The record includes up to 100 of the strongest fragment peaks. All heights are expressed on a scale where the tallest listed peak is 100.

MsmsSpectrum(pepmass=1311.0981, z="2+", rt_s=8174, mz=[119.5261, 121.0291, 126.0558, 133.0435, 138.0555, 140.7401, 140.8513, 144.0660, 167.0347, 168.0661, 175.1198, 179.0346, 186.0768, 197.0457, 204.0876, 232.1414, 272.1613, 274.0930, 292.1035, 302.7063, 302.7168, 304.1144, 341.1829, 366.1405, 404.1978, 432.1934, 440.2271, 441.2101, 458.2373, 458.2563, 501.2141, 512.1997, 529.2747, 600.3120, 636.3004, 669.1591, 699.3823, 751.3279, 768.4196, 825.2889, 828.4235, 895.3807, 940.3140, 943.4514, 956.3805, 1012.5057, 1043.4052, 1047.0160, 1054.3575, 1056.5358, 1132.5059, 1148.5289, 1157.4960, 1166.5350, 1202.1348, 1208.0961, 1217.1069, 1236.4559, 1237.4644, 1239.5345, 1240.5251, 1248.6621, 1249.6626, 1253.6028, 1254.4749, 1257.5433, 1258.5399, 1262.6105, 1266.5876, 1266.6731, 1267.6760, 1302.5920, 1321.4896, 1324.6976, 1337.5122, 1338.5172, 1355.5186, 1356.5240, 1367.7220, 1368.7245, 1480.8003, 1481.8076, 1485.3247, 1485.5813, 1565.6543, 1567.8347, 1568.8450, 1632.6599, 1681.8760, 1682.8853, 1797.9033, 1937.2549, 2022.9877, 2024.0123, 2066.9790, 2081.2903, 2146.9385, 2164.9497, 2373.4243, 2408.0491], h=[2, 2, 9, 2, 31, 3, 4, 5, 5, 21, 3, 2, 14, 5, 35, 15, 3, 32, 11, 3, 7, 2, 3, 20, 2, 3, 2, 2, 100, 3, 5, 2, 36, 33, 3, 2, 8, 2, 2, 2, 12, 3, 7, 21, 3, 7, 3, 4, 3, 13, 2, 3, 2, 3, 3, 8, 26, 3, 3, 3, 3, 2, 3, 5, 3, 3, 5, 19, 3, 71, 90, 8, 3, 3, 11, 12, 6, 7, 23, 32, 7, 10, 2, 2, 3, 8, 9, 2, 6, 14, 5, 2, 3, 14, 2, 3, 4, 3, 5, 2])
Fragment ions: y1 175.1198, y2 232.1414, y4 458.2373, y5 529.2747, y6 600.3120, y7 699.3823, y8 828.4235, y9 943.4514, y10 1056.5358, y12 1266.6731, y13 1367.7220, y14 1480.8003, y15 1567.8347, y16 1681.8760, y19 2022.9877, b3 272.1613, b4 432.1934, b7 825.2889, b8 940.3140, b9 1054.3575, b11 1254.4749, b12 1355.5186, b14 1565.6543, y4-H2O 440.2271, y4-NH3 441.2101, y12-H2O 1248.6621, b5-H3PO4 501.2141, b9-H3PO4 956.3805, b10-H3PO4 1043.4052, b11-H2O 1236.4559, b12-H3PO4 1257.5433, b12-H2O 1337.5122, b20-NH3 2146.9385, a4 404.1978, precursor-NH3++ 1302.5920, immonium C(cam) 133.0435, b11-H2O 13C 1237.4644, y12-H2O 13C 1249.6626, y12 13C 1267.6760, b12-H2O 13C 1338.5172, b12 13C 1356.5240, y13 13C 1368.7245, y14 13C 1481.8076, y15 13C 1568.8450
Best match: TGLC[+57.0215]S[+79.9663]PEDNSLTPLLDEVAAPEGR
Match probability: 99%
Alternative assignments: nothing close
Elemental formula: C106H174N29O44PS; Theoretical neutral mass: 2620.1728 Da; Precursor error: +3.4 ppm; Share of listed intensity explained: 61%; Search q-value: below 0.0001; Protein: Protein FAM171A2 (FAM171A2, A8MVW0); Residues: 739-762; Species: Homo sapiens; Precursor neutral mass: 2620.182 Da

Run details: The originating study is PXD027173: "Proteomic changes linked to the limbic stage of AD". Taxon: Homo sapiens. The protease here was trypsin. Instrument: Q Exactive HF, HCD.